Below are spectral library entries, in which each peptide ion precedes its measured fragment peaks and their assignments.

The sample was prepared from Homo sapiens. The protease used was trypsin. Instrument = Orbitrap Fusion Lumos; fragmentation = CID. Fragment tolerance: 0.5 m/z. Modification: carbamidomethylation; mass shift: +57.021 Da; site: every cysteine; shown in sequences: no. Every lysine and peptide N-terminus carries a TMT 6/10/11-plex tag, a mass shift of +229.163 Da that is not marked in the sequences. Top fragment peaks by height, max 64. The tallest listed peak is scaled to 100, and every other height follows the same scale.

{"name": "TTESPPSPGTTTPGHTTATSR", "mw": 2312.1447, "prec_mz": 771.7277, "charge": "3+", "Mz": [378.24, 422.08, 440.07, 455.31, 464.30, 514.84, 535.17, 561.19, 583.83, 592.83, 615.83, 625.40, 630.24, 634.11, 634.86, 636.19, 648.20, 649.22, 661.86, 662.94, 666.80, 674.54, 675.82, 683.82, 684.77, 685.39, 692.90, 693.77, 718.23, 724.11, 728.19, 730.64, 735.97, 739.32, 740.31, 745.05, 749.38, 751.21, 753.85, 754.91, 757.13, 759.84, 762.77, 765.74, 824.52, 830.21, 833.49, 839.47, 877.11, 889.86, 911.25, 912.26, 927.26, 928.26, 929.28, 930.25, 931.32, 1028.34, 1029.29, 1129.39, 1184.34, 1384.50, 1386.57, 1387.57], "y": [5, 5, 6, 8, 32, 10, 10, 13, 10, 6, 7, 13, 9, 7, 6, 12, 41, 10, 5, 5, 8, 5, 26, 20, 19, 11, 60, 16, 5, 7, 5, 5, 6, 9, 10, 18, 5, 22, 45, 7, 6, 60, 6, 5, 5, 8, 14, 7, 6, 5, 11, 7, 100, 54, 85, 34, 9, 17, 7, 9, 5, 6, 12, 6], "ion": ["", "", "", "", "y(9)++", "y(10)++", "y(5)", "b(3)", "b(10)-H2O++", "b(10)++", "y(12)++", "", "b(4)-H2O", "", "", "y(6)", "b(4)", "b(4) isotope", "", "", "", "", "", "y(14)-H2O++", "", "", "y(14)++", "", "", "", "", "", "", "", "", "", "", "", "", "", "", "", "", "", "", "", "y(17)++", "b(15)++", "", "b(16)++", "b(7)-H2O", "b(7)-H2O isotope", "y(9)", "y(9) isotope", "b(7)", "b(7) isotope", "", "y(10)", "y(10) isotope", "y(11)", "b(10)", "y(14)", "b(12)", "b(12) isotope"]}
Chance of being right: 99%

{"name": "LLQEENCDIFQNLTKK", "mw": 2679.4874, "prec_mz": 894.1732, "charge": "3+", "Mz": [343.15, 376.17, 456.23, 584.29, 595.42, 668.89, 713.26, 725.49, 726.36, 733.44, 743.12, 783.00, 834.38, 835.41, 840.81, 842.37, 843.37, 858.70, 862.15, 862.89, 863.85, 867.33, 872.66, 878.79, 879.50, 882.28, 883.08, 888.39, 920.43, 947.47, 956.35, 975.46, 976.37, 984.52, 1049.01, 1061.53, 1062.56, 1104.22, 1104.99, 1113.10, 1114.03, 1114.96, 1144.20, 1153.12, 1162.13, 1169.67, 1170.47, 1189.64, 1225.86, 1226.51, 1231.37, 1232.36, 1233.31, 1253.21, 1254.09, 1261.75, 1262.59, 1263.70, 1336.69, 1337.56, 1344.47, 1345.52, 1347.44, 1491.50], "y": [12, 13, 16, 15, 9, 26, 20, 57, 10, 12, 25, 7, 27, 11, 7, 18, 7, 11, 23, 20, 10, 16, 8, 8, 21, 13, 12, 7, 9, 8, 10, 11, 9, 16, 20, 18, 6, 12, 15, 14, 24, 11, 9, 21, 9, 43, 13, 7, 10, 20, 45, 23, 7, 41, 21, 100, 96, 19, 9, 7, 20, 7, 6, 9], "ion": ["b(1)", "y(1)", "b(2)", "b(3)", "y(6)++", "y(7)++", "b(4)", "y(8)++", "", "y(2)", "", "y(9)++", "y(3)", "y(3) isotope", "", "b(5)", "b(5) isotope", "", "", "y(10)++", "", "b(12)++", "", "", "", "", "", "prec-H2O+++", "y(11)++", "y(4)", "b(6)", "y(12)-H2O++", "", "y(12)++", "y(13)++", "y(5)", "y(5) isotope", "", "", "y(14)++", "", "", "b(15)-H2O++", "b(15)++", "", "y(15)++", "", "y(6)", "", "", "b(8)", "b(8) isotope", "", "", "", "", "", "", "y(7)", "y(7) isotope", "b(9)", "b(9) isotope", "", "b(10)"]}
Chance of being right: 99%